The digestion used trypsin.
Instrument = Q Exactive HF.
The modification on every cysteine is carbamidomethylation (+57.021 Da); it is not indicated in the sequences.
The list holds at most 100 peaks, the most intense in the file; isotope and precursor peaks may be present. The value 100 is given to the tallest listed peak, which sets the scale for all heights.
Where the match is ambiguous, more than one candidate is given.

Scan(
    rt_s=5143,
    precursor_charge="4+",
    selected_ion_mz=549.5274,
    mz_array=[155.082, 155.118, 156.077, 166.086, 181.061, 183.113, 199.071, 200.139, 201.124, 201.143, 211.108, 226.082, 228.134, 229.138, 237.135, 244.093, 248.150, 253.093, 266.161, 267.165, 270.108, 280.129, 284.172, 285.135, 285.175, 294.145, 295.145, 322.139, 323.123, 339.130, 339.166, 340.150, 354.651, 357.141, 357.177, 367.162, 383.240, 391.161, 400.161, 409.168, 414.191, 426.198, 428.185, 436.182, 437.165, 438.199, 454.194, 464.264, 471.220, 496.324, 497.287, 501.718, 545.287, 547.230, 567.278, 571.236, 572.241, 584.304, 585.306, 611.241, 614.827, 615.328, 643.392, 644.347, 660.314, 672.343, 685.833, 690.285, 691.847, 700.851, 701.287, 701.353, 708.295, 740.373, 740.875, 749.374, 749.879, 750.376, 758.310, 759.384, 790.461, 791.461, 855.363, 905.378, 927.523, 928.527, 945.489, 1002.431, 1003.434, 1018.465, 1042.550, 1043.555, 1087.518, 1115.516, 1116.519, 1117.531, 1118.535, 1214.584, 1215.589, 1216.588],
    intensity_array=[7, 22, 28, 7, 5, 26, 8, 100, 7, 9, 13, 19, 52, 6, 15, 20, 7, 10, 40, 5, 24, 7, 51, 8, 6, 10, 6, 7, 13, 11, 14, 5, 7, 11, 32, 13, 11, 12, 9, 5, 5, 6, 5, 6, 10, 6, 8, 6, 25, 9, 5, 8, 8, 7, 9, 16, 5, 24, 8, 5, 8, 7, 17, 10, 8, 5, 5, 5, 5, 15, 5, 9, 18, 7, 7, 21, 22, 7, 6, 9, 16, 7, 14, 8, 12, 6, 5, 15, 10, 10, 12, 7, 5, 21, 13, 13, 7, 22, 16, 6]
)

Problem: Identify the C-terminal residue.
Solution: Residue: lysine (K).

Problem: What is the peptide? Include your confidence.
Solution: NIENLNPGDSVDHFFLVHK, secure

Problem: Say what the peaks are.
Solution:
200.139,a2+
201.143,a2+ iso1
211.108,b2-NH3+
228.134,b2+
229.138,b2+ iso1
266.161,y2-H2O+
267.165,y2-H2O+ iso1
270.108,int. PGD
284.172,y2+
285.175,y2+ iso1
339.166,b3-H2O+
340.150,b3-NH3+
357.141,int. PGDS
357.177,b3+
383.240,y3+
400.161,int. DHF
454.194,b4-NH3+
464.264,y7++
471.220,b4+
496.324,y4+
497.287,int. FLVH
545.287,int. HFFL
547.230,int. DHFF
567.278,b5-NH3+
571.236,int. PGDSVD
572.241,int. PGDSVD iso1
584.304,b5+
585.306,b5+ iso1
614.827,y10++
615.328,y10++ iso1
643.392,y5+
672.343,y11++
691.847,y12-H2O++
700.851,y12++
701.353,y12++ iso1
740.373,y13-H2O++
740.875,y13-H2O++ iso1
749.374,y13++
749.879,y13++ iso1
750.376,y13++ iso2
790.461,y6+
791.461,y6+ iso1
927.523,y7+
928.527,y7+ iso1
1042.550,y8+
1043.555,y8+ iso1

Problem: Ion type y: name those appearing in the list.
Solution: y2, y3, y4, y5, y6, y7, y8, y10, y11, y12 and y13.

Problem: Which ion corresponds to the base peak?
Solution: The peak at m/z 200.139 is assigned to a2+, which represents the first 2 residues (NI), charge 1+, minus CO.

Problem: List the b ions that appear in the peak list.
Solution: b2, b3, b4 and b5.